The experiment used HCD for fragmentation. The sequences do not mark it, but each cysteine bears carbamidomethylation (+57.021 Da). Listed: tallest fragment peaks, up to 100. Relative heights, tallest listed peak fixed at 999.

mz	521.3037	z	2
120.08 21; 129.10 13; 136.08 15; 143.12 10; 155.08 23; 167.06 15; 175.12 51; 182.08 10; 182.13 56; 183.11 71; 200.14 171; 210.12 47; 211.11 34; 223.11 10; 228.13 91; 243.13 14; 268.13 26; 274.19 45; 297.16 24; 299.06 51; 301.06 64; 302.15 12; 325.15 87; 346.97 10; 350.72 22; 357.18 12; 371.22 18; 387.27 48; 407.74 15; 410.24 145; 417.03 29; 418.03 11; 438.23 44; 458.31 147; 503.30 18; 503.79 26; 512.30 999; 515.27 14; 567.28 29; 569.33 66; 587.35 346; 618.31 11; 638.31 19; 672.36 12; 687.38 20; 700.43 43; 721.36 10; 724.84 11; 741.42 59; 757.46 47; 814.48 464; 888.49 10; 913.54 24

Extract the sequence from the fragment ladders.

From precursor m/z 521.3037 and charge 2+, the neutral mass comes to 1040.593 Da.

y ions, from the C-terminus, starting at water plus a proton (19.018):
y1 175.12: +156.10 = R
y2 274.19: +99.07 = V
y3 387.27: +113.08 = L/I
y4 458.31: +71.04 = A
y5 587.35: +129.04 = E
y6 700.43: +113.08 = L/I
y7 757.46: +57.03 = G
y8 814.48: +57.02 = G
y9 913.54: +99.06 = V
MH+ minus the last y ion: 128.06 = Q

Result: QVGGIEALVR, 1040.598 Da (calculated). The masses do not tell L from I, so that choice is not read from the ladders.

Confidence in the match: 0.99
Ion assignments: 175.12 [y1], 274.19 [y2], 387.27 [y3], 458.31 [y4], 587.35 [y5], 700.43 [y6], 350.72 [y6++], 757.46 [y7], 814.48 [y8], 407.74 [y8++], 913.54 [y9], 228.13 [b2], 210.12 [b2-H2O], 211.11 [b2-NH3], 268.13 [b3-NH3], 325.15 [b4-NH3], 438.23 [b5-NH3], 567.28 [b6-NH3], 638.31 [b7-NH3], 200.14 [a2], 512.30 [p-H2O++], 243.13 [internal IE], 357.18 [internal GGIE]